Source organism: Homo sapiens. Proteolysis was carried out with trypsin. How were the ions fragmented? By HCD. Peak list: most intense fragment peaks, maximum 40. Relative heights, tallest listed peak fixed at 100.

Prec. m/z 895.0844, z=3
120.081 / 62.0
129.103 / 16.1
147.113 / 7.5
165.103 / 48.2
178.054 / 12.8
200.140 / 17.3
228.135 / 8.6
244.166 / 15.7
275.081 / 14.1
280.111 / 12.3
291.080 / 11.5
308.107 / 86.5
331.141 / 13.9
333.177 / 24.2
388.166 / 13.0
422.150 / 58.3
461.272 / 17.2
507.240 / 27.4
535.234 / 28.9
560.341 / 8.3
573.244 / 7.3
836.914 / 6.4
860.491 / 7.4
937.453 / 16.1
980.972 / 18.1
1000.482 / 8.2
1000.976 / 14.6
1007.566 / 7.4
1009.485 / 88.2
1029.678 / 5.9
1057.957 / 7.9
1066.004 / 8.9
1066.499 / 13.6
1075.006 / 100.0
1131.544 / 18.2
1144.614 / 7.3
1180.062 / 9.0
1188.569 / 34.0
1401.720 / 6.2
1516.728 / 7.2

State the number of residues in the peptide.
Peptide length = 24 residues.

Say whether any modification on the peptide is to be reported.
Yes. To be listed: carbamidomethylation on C2.

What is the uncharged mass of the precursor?
2682.231 Da, found by subtracting 1.00728 from the m/z and multiplying the difference by 3.

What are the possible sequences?
FC(+57.02)NIMGSSNGVDQEHFSNVVKGEK, 99%

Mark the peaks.
- 120.081: imm F
- 129.103: y1-H2O
- 147.113: y1
- 200.140: internal-NI-CO
- 228.135: internal-NI
- 275.081: internal-C(+57.02)N
- 280.111: a2
- 308.107: b2
- 333.177: y3
- 388.166: internal-C(+57.02)NI
- 422.150: b3
- 461.272: y4
- 507.240: a4
- 535.234: b4
- 560.341: y5
- 836.914: y15++
- 860.491: y8
- 937.453: y17++
- 980.972: y18++
- 1000.482: y19-H2O++
- 1000.976: y19-NH3++
- 1009.485: y19++
- 1066.004: y20-H2O++
- 1066.499: y20-NH3++
- 1075.006: y20++
- 1131.544: y21++
- 1144.614: y10
- 1180.062: y22-NH3++
- 1188.569: y22++
- 1401.720: y12
- 1516.728: y13

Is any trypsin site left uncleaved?
n = 1; after K21.